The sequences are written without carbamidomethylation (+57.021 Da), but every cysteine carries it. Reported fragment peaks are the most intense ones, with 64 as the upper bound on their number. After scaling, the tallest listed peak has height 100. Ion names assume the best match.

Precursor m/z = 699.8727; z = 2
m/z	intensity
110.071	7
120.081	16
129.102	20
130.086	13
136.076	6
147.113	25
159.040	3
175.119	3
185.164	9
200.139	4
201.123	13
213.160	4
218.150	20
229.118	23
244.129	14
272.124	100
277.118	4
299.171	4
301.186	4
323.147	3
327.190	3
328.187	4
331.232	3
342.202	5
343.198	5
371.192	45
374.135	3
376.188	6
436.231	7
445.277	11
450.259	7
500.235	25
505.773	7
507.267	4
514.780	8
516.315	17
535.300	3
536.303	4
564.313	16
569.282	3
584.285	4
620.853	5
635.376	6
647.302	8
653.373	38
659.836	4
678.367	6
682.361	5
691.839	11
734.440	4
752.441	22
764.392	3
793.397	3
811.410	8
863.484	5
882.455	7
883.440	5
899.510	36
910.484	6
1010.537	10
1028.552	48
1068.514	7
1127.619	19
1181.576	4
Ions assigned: 147.113 (y1+ +K) | 218.150 (y2+ +A) | 331.232 (y3+ +I) | 445.277 (y4+ +N) | 516.315 (y5+ +A) | 653.373 (y6+ +H) | 327.190 (y6++) | 752.441 (y7+ +V) | 899.510 (y8+ +F) | 450.259 (y8++) | 1028.552 (y9+ +E) | 514.780 (y9++) | 1127.619 (y10+ +V) | 564.313 (y10++) | 620.853 (y11++ +I) | 159.040 (b1+ +[Carbamyl]-D) | 272.124 (b2+ +I) | 371.192 (b3+ +V) | 500.235 (b4+ +E) | 647.302 (b5+ +F) | 1068.514 (b9+) | 129.102 (y1-H2O+) | 130.086 (y1-NH3+) | 200.139 (y2-H2O+) | 201.123 (y2-NH3+) | 1010.537 (y9-H2O+) | 505.773 (y9-H2O++) | 244.129 (a2+) | 343.198 (a3+) | 185.164 (internal IV-CO) | 213.160 (internal IV) | 229.118 (internal VE) | 277.118 (internal EF) | 299.171 (internal ANI) | 323.147 (internal HAN) | 342.202 (internal IVE) | 376.188 (internal VEF) | 436.231 (internal HANI) | 110.071 (H immonium) | 120.081 (F immonium)
ID: [Carbamyl]-DIVEFVHANIAK (fairly high)
Chemical formula: C63H99N17O19
Calculated monoisotopic mass: 1397.7303 Da
Precursor error: +0.4 ppm
Backbone bonds with an ion: 11 of 11
Measured neutral mass: 1397.731 Da
Order not shown by the fragments: none

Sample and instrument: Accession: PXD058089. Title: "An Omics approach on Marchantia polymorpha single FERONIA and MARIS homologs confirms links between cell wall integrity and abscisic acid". The analysed material came from Marchantia polymorpha. Experimental condition: run type: fraction series; material: thallus with rhizoids; pooled conditions: Tak-1, Tak-2, Mpfer-1, Mpmri-1; extract: strong cation exchange fractionation; fraction: SCX fraction 7. enzyme=trypsin. Precursors were fragmented using HCD; instrument: Q Exactive Plus.